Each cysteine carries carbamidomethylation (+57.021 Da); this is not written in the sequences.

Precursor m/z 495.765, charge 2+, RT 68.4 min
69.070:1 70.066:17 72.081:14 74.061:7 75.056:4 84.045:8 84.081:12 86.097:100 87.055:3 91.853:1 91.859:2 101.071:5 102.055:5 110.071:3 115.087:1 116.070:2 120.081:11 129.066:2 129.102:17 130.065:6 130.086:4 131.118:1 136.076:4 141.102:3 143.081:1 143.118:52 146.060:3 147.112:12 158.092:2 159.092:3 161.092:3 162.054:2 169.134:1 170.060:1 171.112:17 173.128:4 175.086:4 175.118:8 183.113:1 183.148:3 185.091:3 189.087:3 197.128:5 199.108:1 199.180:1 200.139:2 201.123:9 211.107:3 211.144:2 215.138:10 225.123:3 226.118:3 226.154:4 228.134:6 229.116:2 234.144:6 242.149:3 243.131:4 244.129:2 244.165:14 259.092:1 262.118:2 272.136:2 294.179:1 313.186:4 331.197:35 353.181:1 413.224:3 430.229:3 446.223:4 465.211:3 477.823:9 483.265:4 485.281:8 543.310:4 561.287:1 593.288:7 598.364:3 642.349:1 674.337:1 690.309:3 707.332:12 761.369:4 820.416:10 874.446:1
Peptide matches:
* GILNFDPSK [firm]
Modifications: none
Chemical formula: C45H71N11O14
Bonds covered: 7 of 8
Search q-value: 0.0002
Neutral mass: 989.515 Da
Annotated peaks: {"immonium P": 70.066, "immonium K-NH3": 84.081, "immonium L/I": 86.097, "immonium N": 87.055, "immonium F": 120.081, "y1-H2O": 129.102, "y1-NH3": 130.086, "a2": 143.118, "y1": 147.112, "b2": 171.112, "int(PS)": 185.091, "int(LN-CO)": 200.139, "int(LN)": 228.134, "y2": 234.144, "int(NF)": 262.118, "y3-H2O": 313.186, "y3": 331.197, "y4": 446.223, "y5": 593.288, "y6-NH3": 690.309, "y6": 707.332, "y7": 820.416}

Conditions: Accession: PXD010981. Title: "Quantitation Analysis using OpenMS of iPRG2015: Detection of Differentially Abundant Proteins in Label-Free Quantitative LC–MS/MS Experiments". Sample source (organism): Saccharomyces cerevisiae. Yeast tryptic digest (200 ng) spiked with six protein digests; reduced, iodoacetamide-alkylated, trypsin digested; 110 min C18 nanoLC gradient on Easy-nLC 1000; Q Exactive DDA top-10 HCD, profile mode. Experimental condition: strain: S288c (ATCC 204508); material: tryptic digest of whole cells with spiked-in protein digests; spike-in mixture: sample 1. Proteins were proteolysed with trypsin. Fragmentation was carried out by HCD, with Q Exactive as the instrument.